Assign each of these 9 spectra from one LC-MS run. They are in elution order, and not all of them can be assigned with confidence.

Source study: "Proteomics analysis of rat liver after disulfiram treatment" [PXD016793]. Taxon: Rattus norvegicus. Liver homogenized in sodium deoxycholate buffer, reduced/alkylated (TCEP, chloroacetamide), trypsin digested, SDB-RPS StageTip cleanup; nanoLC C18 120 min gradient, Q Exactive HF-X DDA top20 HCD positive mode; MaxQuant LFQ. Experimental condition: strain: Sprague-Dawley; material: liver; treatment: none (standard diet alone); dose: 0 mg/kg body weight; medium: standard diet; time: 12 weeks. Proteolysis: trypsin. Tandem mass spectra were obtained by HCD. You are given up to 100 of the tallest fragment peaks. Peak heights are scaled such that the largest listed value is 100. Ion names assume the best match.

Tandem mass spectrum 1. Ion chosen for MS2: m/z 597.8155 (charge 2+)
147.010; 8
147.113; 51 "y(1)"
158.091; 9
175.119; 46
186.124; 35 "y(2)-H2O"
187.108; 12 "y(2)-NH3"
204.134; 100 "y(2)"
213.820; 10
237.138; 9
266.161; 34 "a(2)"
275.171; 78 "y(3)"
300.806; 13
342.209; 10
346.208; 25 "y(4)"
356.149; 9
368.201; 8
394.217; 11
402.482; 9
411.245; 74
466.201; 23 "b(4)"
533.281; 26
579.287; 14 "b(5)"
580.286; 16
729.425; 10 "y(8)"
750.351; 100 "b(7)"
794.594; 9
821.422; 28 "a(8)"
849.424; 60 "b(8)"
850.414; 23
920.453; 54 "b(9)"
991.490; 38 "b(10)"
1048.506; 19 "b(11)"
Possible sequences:
  [+57.0215]-HVGDLGNVAAGK (weak)
  H[+57.0215]VGDLGNVAAGK (very weak)
  HVGD[+57.0215]LGNVAAGK (very weak)

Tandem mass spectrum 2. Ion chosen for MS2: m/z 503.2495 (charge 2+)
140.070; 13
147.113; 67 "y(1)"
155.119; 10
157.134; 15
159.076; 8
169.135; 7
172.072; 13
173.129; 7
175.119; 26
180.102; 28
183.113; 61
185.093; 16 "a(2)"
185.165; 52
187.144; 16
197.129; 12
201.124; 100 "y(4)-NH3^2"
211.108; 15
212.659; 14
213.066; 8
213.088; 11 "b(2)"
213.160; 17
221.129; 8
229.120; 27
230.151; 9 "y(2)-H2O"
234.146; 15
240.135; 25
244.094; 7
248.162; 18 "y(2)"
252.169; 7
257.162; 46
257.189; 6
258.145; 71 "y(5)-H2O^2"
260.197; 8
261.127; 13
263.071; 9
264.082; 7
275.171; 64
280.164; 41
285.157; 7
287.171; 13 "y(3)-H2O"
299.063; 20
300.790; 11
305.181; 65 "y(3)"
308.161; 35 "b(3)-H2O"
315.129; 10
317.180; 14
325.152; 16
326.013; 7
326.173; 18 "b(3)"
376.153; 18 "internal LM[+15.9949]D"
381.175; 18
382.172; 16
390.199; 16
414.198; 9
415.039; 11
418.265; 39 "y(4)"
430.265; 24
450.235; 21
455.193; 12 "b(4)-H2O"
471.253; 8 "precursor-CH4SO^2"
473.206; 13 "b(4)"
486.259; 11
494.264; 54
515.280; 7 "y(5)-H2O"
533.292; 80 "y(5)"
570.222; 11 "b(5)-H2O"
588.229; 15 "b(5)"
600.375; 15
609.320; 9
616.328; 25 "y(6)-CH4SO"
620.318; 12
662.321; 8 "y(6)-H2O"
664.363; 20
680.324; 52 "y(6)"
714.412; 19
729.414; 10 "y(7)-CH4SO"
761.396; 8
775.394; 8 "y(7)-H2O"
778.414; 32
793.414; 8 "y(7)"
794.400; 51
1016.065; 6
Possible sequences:
  [-18.0106]-ETLM[+15.9949]DLGTK (moderate)

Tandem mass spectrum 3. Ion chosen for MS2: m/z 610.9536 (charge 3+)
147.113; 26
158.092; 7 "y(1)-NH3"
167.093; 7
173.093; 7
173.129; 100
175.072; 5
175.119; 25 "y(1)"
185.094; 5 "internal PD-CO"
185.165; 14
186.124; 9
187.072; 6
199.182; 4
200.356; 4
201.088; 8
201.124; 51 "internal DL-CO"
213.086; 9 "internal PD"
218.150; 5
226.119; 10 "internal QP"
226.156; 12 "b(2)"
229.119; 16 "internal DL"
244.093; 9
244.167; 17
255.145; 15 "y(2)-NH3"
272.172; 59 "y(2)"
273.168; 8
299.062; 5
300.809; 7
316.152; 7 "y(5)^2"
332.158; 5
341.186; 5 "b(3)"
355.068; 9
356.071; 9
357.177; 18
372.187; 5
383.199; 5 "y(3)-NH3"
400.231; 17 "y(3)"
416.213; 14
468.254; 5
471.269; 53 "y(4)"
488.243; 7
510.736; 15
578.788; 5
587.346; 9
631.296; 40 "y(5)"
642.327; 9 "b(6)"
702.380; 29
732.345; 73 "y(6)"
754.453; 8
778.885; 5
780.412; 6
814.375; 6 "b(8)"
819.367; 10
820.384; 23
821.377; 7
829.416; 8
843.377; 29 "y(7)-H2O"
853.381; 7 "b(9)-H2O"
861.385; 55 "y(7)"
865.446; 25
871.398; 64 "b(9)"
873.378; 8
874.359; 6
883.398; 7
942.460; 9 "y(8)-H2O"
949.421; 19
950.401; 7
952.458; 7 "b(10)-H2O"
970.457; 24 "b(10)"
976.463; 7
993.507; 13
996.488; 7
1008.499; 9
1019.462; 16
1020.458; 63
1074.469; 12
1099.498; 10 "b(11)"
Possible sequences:
  KPDLGMN[+0.9840]GGVETC[+57.0215]AQPR (strong)
Residues the ladder does not order: K1-P2, L4-M6, N7-G8

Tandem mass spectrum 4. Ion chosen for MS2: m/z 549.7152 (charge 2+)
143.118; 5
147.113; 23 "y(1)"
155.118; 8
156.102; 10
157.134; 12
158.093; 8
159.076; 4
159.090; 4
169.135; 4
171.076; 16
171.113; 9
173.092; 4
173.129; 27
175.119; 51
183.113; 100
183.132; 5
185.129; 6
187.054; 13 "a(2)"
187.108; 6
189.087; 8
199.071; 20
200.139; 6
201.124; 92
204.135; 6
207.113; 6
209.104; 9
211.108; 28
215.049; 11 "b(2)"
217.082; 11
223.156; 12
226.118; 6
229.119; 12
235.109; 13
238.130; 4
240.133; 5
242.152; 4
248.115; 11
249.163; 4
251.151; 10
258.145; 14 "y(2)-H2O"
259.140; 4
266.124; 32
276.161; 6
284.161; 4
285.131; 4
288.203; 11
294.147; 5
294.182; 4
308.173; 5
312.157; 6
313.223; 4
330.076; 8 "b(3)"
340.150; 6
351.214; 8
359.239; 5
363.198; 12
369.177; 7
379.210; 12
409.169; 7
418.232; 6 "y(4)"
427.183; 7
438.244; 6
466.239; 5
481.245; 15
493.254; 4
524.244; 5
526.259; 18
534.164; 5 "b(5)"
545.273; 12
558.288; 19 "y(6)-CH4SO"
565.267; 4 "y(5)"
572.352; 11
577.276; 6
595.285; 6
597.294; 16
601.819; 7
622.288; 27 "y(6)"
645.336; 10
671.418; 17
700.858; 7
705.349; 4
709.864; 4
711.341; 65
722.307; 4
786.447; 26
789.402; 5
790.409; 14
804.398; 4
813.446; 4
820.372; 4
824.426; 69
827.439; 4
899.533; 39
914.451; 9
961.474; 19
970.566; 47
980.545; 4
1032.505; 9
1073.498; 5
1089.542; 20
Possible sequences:
  C[+39.9949]ADFGM[+15.9949]AAEK (weak)

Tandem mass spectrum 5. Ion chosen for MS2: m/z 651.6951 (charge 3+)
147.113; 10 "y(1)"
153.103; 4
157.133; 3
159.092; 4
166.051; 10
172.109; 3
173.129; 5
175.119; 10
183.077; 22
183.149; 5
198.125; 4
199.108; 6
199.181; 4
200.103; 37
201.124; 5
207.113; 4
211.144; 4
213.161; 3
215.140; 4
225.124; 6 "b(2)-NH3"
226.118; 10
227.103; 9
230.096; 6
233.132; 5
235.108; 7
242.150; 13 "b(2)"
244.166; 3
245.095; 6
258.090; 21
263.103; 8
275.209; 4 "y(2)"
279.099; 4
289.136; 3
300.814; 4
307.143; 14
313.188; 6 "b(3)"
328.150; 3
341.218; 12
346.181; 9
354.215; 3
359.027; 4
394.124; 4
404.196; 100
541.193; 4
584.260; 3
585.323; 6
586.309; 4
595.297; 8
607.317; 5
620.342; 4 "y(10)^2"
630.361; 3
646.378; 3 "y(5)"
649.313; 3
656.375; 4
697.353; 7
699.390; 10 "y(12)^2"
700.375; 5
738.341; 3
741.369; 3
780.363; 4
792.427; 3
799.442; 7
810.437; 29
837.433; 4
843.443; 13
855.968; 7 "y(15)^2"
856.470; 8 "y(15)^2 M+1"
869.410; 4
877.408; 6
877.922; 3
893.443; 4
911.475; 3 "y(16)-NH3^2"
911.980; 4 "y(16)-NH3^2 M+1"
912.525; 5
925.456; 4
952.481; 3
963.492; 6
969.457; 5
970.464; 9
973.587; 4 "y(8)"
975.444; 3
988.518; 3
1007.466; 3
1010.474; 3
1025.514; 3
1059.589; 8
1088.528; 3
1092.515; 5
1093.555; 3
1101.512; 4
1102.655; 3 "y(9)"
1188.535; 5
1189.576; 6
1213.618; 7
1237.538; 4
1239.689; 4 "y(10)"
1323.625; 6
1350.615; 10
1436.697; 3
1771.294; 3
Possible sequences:
  IQAEISAHELTLEELKK via the M+1 peak (strong)
Residues the ladder does not order: I1-Q2, E4-I5, S6-A7, L10-L12, E13-L15

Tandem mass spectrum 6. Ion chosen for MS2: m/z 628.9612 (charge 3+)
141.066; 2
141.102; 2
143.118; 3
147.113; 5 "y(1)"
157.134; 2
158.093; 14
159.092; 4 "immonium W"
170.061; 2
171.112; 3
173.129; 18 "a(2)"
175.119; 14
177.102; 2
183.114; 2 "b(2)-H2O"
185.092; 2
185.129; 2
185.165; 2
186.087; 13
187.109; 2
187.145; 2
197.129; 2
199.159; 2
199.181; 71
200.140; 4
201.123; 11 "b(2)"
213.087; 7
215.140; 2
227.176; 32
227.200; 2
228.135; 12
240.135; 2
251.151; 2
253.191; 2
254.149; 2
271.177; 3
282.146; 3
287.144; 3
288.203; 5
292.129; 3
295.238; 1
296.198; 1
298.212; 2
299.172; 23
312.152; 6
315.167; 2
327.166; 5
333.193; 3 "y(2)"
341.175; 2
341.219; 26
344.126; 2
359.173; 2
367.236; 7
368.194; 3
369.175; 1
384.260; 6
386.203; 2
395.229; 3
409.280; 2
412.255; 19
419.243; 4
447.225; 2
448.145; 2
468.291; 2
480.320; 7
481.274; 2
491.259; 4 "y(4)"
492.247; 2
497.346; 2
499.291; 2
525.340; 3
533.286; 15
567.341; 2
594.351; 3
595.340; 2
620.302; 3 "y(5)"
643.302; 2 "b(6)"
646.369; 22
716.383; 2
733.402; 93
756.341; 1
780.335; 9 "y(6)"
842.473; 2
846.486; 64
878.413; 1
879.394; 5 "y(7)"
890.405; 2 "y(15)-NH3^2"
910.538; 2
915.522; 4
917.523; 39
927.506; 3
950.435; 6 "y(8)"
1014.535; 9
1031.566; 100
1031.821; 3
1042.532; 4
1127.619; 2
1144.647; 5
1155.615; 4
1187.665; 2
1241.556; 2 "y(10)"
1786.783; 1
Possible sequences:
  SLMPDVYQAVC[+57.0215]EGTWK via the M+1 peak (strong)
Residues the ladder does not order: S1-L2, M3-V6, Y7-Q8, G13-T14

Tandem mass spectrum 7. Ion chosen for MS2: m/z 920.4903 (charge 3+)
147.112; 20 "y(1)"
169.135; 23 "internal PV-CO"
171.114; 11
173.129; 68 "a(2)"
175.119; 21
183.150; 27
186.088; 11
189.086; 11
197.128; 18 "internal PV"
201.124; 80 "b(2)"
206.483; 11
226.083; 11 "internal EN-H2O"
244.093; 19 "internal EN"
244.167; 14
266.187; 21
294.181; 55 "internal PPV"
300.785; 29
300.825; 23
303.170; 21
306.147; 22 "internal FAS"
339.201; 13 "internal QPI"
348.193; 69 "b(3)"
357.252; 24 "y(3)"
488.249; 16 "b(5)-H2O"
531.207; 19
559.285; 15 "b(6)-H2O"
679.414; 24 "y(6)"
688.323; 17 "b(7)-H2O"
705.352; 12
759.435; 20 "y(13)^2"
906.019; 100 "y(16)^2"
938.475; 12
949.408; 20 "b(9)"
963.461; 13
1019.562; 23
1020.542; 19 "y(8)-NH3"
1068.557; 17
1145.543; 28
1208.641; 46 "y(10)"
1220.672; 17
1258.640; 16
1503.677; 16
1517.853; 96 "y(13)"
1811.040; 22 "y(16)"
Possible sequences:
  SLFASAENEPPVPLVGNW[+15.9949]RPPQPIK (very weak)

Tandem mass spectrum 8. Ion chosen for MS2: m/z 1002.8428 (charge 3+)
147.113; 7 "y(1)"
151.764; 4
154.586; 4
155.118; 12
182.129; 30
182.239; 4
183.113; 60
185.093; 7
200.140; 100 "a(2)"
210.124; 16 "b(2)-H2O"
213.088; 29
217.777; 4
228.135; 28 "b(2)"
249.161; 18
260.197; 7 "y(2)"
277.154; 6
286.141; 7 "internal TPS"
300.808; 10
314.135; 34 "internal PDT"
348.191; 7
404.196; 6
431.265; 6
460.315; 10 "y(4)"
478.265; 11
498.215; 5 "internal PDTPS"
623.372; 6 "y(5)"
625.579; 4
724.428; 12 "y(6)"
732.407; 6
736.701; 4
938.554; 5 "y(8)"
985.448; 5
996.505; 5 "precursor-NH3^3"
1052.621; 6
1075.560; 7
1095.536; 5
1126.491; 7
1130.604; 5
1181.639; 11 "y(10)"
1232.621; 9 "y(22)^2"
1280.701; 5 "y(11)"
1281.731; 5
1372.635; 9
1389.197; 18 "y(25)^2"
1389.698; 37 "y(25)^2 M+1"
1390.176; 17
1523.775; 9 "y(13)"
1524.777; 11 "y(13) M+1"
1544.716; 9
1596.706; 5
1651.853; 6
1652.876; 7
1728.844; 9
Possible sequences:
  QVPDTPSGLEEAEKNEVENTITYSLLK via the M+2 peak (strong)
Residues the ladder does not order: Q1-V2, P3-T5, P6-K14, N15-E16, E18-N19, T20-I21, S24-L25

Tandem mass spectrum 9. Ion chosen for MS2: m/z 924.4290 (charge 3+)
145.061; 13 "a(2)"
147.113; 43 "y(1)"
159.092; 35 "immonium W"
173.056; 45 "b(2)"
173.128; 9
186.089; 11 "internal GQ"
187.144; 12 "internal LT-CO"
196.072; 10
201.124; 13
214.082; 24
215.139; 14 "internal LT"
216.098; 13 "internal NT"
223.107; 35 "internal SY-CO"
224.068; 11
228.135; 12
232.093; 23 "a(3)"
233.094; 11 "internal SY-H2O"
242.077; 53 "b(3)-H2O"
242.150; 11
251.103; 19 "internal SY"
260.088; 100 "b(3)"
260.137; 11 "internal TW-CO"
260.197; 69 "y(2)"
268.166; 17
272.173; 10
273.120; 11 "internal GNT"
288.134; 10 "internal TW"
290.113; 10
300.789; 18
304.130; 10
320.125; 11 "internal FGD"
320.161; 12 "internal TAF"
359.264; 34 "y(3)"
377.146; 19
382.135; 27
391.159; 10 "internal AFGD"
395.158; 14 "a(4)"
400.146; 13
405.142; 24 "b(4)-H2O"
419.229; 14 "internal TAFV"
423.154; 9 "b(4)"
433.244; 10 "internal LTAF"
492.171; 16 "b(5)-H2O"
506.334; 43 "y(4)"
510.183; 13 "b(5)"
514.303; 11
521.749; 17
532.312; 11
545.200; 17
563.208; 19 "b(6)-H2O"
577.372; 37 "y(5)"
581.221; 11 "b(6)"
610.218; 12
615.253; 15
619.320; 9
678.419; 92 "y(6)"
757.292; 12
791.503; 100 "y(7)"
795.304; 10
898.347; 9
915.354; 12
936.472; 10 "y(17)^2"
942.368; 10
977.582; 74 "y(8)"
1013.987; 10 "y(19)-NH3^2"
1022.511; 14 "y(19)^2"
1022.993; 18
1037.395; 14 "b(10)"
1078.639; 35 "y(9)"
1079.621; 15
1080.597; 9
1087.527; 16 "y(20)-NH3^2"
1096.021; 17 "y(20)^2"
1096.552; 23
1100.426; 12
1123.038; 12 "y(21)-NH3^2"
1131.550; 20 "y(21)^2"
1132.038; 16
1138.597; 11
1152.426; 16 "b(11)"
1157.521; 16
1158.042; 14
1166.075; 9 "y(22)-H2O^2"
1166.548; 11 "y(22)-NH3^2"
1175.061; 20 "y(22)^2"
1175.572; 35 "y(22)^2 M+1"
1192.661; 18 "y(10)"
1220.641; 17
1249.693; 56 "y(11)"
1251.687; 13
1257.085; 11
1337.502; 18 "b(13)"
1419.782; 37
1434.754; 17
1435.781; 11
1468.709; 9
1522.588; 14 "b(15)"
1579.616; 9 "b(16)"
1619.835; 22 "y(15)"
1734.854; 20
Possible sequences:
  DGSYSAFGDHN[+0.9840]GQGQGNTWLTAFVLK (very strong)
Residues the ladder does not order: D1-G2, G8-D9, G12-Q13, G14-Q15